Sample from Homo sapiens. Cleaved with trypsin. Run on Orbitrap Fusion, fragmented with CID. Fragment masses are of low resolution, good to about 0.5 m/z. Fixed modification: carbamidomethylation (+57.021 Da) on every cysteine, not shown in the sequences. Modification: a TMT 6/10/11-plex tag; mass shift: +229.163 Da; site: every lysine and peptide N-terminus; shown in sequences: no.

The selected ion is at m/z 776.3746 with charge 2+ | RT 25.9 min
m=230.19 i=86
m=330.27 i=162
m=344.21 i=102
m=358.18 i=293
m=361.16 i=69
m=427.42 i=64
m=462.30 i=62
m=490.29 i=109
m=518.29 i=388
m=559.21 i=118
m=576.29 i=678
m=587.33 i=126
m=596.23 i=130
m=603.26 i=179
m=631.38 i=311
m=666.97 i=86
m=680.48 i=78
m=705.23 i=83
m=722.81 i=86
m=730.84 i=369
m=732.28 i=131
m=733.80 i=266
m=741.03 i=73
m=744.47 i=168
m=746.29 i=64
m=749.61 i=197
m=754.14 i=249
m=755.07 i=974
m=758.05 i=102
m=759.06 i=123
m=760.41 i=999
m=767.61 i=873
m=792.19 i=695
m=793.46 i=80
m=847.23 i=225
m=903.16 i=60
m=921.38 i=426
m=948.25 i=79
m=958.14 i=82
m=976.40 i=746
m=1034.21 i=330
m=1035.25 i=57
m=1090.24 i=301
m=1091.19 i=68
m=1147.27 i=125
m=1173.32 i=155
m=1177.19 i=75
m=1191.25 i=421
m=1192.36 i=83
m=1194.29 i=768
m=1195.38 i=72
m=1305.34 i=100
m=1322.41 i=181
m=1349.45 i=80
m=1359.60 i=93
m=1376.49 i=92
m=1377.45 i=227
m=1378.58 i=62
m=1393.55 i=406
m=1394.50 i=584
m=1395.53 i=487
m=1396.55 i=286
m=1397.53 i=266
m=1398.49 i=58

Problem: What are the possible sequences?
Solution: QCIESENTWR
Confidence in the match: 0.99

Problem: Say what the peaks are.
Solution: 760.41 [b4+] | 767.61 [prec-H2O++] | 1194.29 [y9+] | 976.40 [b6+] | 792.19 [y6+] | 576.29 [y4+] | 921.38 [y7+] | 1191.25 [b8+] | 518.29 [b2+] | 1034.21 [y8+] | 631.38 [b3+] | 1090.24 [b7+] | 358.18 [b1+] | 1377.45 [b9+] | 847.23 [b5+] | 603.26 [a3+] | 330.27 [a1+] | 1173.32 [b8-H2O+] | 732.28 [a4+] | 559.21 [y4-NH3+] | 490.29 [a2+] | 344.21 [y5-H2O++ or y2-NH3+] | 1359.60 [b9-H2O+] | 705.23 [y5+] | 1192.36 [b8+ isotope] | 948.25 [a6+] | 1177.19 [y9-NH3+] | 1195.38 [y9+ isotope] | 361.16 [y2+] | 1091.19 [b7+ isotope] | 462.30 [y3+] | 1378.58 [b9+ isotope] | 903.16 [y7-H2O+] | 1035.25 [y8+ isotope]

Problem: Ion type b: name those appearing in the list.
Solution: b1, b2, b3, b4, b5, b6, b7, b8 and b9.

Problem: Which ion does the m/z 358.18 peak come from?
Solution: The identity of the m/z 358.18 peak is b1+: the first residue (Q), charge 1+.

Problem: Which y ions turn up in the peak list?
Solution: y2, y3, y4, y5, y6, y7, y8 and y9.

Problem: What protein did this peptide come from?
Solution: E3 ubiquitin-protein ligase HECTD1 (HECTD1, Q9ULT8), residues 877 to 886.